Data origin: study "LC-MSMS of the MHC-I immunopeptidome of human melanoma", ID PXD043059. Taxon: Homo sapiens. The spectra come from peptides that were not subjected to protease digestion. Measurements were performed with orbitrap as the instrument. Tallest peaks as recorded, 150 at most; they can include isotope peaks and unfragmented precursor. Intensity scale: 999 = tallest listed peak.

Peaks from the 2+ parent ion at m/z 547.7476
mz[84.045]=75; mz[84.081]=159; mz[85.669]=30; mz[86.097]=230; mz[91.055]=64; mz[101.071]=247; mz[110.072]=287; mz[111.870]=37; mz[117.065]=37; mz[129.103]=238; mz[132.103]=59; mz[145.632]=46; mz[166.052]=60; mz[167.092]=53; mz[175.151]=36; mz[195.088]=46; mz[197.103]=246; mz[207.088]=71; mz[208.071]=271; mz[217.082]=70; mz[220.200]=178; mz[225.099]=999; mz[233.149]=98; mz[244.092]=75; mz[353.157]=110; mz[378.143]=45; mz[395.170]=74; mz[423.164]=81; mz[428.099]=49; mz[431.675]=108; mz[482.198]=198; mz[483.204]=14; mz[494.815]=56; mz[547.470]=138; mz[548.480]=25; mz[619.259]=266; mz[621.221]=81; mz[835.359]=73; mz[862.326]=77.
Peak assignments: y1 +L (132.103); y2 +T (233.149); b2 +SH (225.099); b3 +Q (353.157); b4 +E (482.198); b5 +H (619.259); b7^2 +QD (431.675); b2-H2O (207.088); b7-NH3^2 (423.164); a2 (197.103); int DT (217.082); int QD (244.092); int HQE (395.170); immonium E-H2O (84.045); immonium L/I (86.097); immonium Q (101.071); immonium H (110.072); b4 iso1 (483.204)
Potential peptides:
#1 SHQEHQDTL (99%)
Error: +1.6 ppm
Explained intensity: 65%
Cleavages seen: 6 of 8
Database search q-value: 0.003
Protein: Auxilin (DNAJC6, O75061)
Protein positions: 394-402
Precursor neutral mass: 1093.481 Da
Order not shown by the fragments: S1-H2, Q6-D7